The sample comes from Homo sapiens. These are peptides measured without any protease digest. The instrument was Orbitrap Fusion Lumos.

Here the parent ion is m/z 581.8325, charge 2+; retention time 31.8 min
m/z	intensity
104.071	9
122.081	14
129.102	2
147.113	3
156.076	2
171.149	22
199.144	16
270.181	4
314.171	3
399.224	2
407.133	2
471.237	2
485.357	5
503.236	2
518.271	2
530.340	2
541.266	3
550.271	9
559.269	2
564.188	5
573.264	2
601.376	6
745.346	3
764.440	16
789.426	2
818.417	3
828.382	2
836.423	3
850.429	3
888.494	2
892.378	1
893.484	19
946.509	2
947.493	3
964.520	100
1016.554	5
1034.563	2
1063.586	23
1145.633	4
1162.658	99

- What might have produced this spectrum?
  * VVAEYARVQK	99%

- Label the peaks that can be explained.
  * 964.520 = y8
* 1162.658 = precursor
* 1063.586 = y9
* 171.149 = a2
* 893.484 = y7
* 199.144 = b2
* 764.440 = y6
* 601.376 = y5
* 1016.554 = b9
* 270.181 = b3
* 947.493 = y8-NH3
* 147.113 = y1
* 888.494 = b8
* 530.340 = y4
* 129.102 = y1-H2O
* 946.509 = y8-H2O
* 399.224 = b4
* 789.426 = b7

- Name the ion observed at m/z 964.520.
  Ion: y8. m/z: 964.520. Corresponds to the last 8 residues (AEYARVQK), charge 1+.

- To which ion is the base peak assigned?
  Peak m/z 964.520 -> y8: the last 8 residues (AEYARVQK), charge 1+.

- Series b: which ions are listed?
  b2, b3, b4, b7, b8 and b9.

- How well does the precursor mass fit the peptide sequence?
  The calculated m/z comes out at 581.8326, for an error of -0.1 ppm.